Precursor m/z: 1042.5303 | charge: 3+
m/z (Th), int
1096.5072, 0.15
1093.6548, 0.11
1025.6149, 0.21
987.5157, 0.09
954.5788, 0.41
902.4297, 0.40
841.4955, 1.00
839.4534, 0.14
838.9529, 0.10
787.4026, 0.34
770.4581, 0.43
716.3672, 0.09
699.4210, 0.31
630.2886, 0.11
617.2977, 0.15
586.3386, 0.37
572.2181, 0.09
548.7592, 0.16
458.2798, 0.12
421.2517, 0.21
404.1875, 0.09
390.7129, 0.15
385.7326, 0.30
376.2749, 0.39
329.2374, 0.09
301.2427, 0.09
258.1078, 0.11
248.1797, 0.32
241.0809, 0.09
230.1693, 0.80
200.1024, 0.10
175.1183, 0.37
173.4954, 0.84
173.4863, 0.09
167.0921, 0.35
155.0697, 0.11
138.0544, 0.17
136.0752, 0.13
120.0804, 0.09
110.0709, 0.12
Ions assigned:
m/z 175.1183: y1
m/z 404.1875: y3
m/z 617.2977: y5
m/z 716.3672: y6
m/z 787.4026: y7
m/z 902.4297: y8
m/z 1096.5072: y9
m/z 548.7592: y9 2+
m/z 630.2886: y10 2+
m/z 329.2374: b1
m/z 458.2798: b2
m/z 586.3386: b3
m/z 699.4210: b4
m/z 770.4581: b5
m/z 841.4955: b6
m/z 954.5788: b7
m/z 1025.6149: b8
m/z 301.2427: a1
m/z 200.1024: int AQ
m/z 258.1078: int EQ
m/z 110.0709: imm(H)
m/z 136.0752: imm(Y)
m/z 230.1693: tag ion
Candidates:
  [TMT6plex]-VEQIAAIAQELNELDYH[Carbamidomethyl]DAVNVNDR	good
Mods: a TMT 6/10/11-plex tag on the N-terminus and carbamidomethylation on H17
Elemental formula: C131[13C]4H214N37[15N]O47
Mass error: +2.0 ppm
Intensity explained: 63%
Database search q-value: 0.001
Organism: Sus scrofa
Order not shown by the fragments: Q9-D15, N21-V22, N23-D24

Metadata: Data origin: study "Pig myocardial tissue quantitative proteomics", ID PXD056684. The biological source of the sample is Sus scrofa domesticus. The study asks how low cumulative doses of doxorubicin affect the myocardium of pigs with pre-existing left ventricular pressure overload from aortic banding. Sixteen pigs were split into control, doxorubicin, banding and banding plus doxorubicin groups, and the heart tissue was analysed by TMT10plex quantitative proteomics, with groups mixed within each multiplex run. Recorded for this sample: strain: Large White; material: myocardial tissue. For digestion, trypsin was used. Instrument: Orbitrap Fusion, HCD.